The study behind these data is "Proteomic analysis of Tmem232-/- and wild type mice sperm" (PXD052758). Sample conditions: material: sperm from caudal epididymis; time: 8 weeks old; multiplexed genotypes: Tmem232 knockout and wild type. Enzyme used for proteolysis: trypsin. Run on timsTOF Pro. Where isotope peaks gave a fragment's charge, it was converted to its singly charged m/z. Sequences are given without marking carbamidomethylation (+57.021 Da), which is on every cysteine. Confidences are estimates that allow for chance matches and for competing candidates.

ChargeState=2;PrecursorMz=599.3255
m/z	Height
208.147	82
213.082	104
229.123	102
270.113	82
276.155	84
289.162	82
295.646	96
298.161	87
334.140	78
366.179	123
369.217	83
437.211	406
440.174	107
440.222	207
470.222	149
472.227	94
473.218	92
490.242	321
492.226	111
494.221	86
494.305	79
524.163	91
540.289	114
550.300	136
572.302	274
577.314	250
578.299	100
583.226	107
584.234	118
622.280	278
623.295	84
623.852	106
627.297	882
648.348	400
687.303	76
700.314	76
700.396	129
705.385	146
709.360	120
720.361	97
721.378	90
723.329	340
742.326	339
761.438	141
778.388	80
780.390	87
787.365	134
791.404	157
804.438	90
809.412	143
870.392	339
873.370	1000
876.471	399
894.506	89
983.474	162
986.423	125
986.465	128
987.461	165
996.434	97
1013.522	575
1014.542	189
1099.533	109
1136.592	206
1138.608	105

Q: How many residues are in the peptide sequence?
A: Peptide length = 11 residues.

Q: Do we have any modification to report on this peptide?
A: No, there is none to report.

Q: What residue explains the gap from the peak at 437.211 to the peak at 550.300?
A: With a residue mass of 113.084, leucine or isoleucine (L/I) matches the gap of 113.089.

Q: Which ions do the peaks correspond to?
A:
276.16	y2
289.16	y5^2+
366.18	int LHD
437.21	b4
550.30	b5
577.31	y5
648.35	y6
761.44	y7
791.40	b8-18
809.41	b8
876.47	y8
1013.52	y9

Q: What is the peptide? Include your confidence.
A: ALHDIATSLEK [near certain, 99%]

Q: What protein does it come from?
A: Indoleamine 2,3-dioxygenase 1 (Ido1, P28776), residues 203 to 213.

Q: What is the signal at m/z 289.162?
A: At m/z 289.162: y5^2+, corresponding to the last 5 residues (TSLEK), charge 2+.

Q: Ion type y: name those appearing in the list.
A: y2, y5, y6, y7, y8 and y9.

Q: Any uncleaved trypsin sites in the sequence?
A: Zero missed sites.